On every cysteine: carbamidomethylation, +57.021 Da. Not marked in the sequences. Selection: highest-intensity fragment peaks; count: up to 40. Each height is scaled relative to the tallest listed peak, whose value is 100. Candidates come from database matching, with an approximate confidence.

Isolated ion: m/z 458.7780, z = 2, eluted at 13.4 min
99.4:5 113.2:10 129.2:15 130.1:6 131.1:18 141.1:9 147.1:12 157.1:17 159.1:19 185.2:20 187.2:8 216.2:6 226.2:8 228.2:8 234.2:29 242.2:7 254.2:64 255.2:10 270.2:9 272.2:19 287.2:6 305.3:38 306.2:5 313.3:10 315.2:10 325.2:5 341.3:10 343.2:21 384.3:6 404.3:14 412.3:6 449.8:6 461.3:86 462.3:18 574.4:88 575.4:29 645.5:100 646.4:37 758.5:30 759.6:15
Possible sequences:
1) GTLAIGVASK: 99%
Mods: none | Monoisotopic mass: 915.5389 Da | Precursor error: +2.7 ppm | Intensity explained: 83% | Bond coverage: 8 of 9 | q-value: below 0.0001 | From protein: Proteasome endopeptidase complex (Nmar_1314, A9A2H1) | Position in protein: 33-42 | Protein's organism: Nitrosopumilus maritimus | Neutral mass: 915.541 Da
Annotation: 129.2 (y_1-H2O+) | 131.1 (a_2+) | 141.1 (b_2-H2O+) | 147.1 (y_1+) | 159.1 (b_2+) | 216.2 (y_2-H2O+) | 234.2 (y_2+) | 254.2 (b_3-H2O+) | 272.2 (b_3+) | 287.2 (y_3-H2O+) | 305.3 (y_3+) | 315.2 (a_4+) | 325.2 (b_4-H2O+) | 343.2 (b_4+) | 404.3 (y_4+) | 449.8 (precursor-H2O++) | 461.3 (y_5+) | 462.3 (y_5+ isotope) | 574.4 (y_6+) | 575.4 (y_6+ isotope) | 645.5 (y_7+) | 646.4 (y_7+ isotope) | 758.5 (y_8+) | 759.6 (y_8+ isotope)

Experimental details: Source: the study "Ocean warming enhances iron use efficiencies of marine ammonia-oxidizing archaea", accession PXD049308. The sample under study is from Nitrosopumilus maritimus SCM1. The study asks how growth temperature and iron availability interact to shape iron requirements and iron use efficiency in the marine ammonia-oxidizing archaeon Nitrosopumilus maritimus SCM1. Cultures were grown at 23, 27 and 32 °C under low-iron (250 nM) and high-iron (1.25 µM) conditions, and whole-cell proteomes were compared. Mid-exponential cells; proteins extracted by modified bead-beating method, trypsin digested; LC-MS/MS on Dionex nanoLC coupled to Thermo Orbitrap Fusion. The sample: strain: SCM1; material: whole cells; medium: trace metal clean medium with 1 mM ammonia. Proteolytic enzyme: trypsin. The measurements were made on Orbitrap Fusion. Fragment masses are of low resolution, good to about 0.5 m/z.